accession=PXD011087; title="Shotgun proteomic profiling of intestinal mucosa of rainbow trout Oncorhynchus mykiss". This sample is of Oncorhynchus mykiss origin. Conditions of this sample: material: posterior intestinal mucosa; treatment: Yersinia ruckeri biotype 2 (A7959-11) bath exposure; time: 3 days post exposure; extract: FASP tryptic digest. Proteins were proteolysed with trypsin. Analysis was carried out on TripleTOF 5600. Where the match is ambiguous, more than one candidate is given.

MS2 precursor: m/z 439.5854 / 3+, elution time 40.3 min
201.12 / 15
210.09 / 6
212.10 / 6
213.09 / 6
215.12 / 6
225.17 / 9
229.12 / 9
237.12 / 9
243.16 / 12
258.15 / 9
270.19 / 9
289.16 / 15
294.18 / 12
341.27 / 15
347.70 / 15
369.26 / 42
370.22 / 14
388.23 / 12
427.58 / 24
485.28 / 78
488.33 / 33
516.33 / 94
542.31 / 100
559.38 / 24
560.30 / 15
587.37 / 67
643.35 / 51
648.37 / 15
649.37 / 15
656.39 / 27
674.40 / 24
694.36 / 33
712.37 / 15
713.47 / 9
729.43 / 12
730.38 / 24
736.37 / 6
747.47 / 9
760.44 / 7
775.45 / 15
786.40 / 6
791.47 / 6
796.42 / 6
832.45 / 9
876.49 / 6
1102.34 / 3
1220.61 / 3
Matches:
1. RLVFASTGPVNR 99%
Formula: C58H97N19O16
Precursor mass error: -1.3 ppm
Cleavages seen: 9 of 11
Neutral mass: 1315.734 Da
Annotation:
y2	289.16
y3	388.23
y4	485.28
y5	542.31
y6	643.35
y7	730.38
b2	270.19
b3	369.26
b4	516.33
b5	587.37
b5^2	294.18
b6	674.40
b7	775.45
y3-18	370.22
y7-18	712.37
b6-18	656.39
a3	341.27
a4	488.33
a5	559.38